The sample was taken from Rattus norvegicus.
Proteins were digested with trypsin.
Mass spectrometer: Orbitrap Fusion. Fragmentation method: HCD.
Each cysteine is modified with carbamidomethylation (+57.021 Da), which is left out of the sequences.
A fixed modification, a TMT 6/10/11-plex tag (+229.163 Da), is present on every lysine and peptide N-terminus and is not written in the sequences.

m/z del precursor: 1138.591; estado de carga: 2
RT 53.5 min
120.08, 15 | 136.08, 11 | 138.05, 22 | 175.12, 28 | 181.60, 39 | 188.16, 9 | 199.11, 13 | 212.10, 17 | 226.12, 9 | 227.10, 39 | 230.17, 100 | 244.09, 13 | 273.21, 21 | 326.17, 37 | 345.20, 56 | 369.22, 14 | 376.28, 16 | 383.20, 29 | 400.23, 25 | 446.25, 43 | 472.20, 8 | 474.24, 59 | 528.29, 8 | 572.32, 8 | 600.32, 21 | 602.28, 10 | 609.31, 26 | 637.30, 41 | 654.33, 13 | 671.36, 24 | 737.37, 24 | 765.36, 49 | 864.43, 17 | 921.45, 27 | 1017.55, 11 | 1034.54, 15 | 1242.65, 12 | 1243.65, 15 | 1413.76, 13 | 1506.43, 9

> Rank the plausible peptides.
DEYQVGLPEVFEIQPQR [secure]

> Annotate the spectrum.
175.12 y1
400.23 y3
528.29 y4
1242.65 y10
345.20 b1
474.24 b2
637.30 b3
765.36 b4
864.43 b5
921.45 b6
1034.54 b7
383.20 y3-NH3
446.25 a2
609.31 a3
737.37 a4
199.11 internal-PE-CO
226.12 internal-QP
227.10 internal-PE
326.17 internal-PEV
602.28 internal-PEVFE
120.08 imm F
136.08 imm Y
230.17 tag ion
1243.65 y10 M+1